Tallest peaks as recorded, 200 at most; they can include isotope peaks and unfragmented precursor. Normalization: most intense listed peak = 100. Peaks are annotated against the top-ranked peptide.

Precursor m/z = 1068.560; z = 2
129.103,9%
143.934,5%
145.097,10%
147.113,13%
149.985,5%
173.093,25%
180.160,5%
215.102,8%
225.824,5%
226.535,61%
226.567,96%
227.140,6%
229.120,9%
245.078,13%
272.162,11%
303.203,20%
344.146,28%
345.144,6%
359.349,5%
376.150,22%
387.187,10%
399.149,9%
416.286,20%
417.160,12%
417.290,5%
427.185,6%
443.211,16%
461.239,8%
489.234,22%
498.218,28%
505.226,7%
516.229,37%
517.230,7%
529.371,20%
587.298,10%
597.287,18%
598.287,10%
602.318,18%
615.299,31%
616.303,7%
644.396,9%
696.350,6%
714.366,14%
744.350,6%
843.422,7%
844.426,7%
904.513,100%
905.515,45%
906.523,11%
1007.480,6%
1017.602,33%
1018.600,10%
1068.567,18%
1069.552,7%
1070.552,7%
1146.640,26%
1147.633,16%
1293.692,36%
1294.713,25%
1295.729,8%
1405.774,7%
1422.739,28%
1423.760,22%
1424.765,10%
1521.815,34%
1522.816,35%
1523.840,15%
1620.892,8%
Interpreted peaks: {"147.113": "y1 +K", "303.203": "y3 +GV", "416.286": "y4 +I", "529.371": "y5 +I", "644.396": "y6 +D", "904.513": "y8 +PY", "1017.602": "y9 +I", "1146.640": "y10 +E", "1293.692": "y11 +F", "1422.739": "y12 +E", "1521.815": "y13 +V", "1620.892": "y14 +V", "173.093": "b2 +TA", "272.162": "b3 +V", "387.187": "b4 +D", "516.229": "b5 +E", "615.299": "b6 +V", "714.366": "b7 +V", "843.422": "b8 +E", "129.103": "y1-H2O", "498.218": "b5-H2O", "597.287": "b6-H2O", "696.350": "b7-H2O", "145.097": "a2", "215.102": "internal VD", "229.120": "internal EV", "245.078": "internal DE", "344.146": "internal VDE", "376.150": "internal PYD", "443.211": "internal VDEV", "489.234": "internal IPYD", "505.226": "internal VEFE", "602.318": "internal PYDII", "417.290": "y4 isotope", "517.230": "b5 isotope", "598.287": "b6-H2O isotope", "616.303": "b6 isotope", "844.426": "b8 isotope", "905.515": "y8 isotope", "906.523": "y8 2nd isotope", "1018.600": "y9 isotope", "1522.816": "y13 isotope"}
Shortlist: {"TAVDEVVEFEIPYDIIGVK": "99%"}
Matched intensity: 68%
Cleavages seen: 15 of 18
Neutral mass: 2135.105 Da

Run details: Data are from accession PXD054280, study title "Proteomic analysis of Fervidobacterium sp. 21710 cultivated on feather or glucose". Conditions of this sample: organism: Fervidobacterium sp; strain: DSM 21710; genome: CP126500. Peptides were generated by digestion with trypsin. Data were collected on Orbitrap Exploris 480.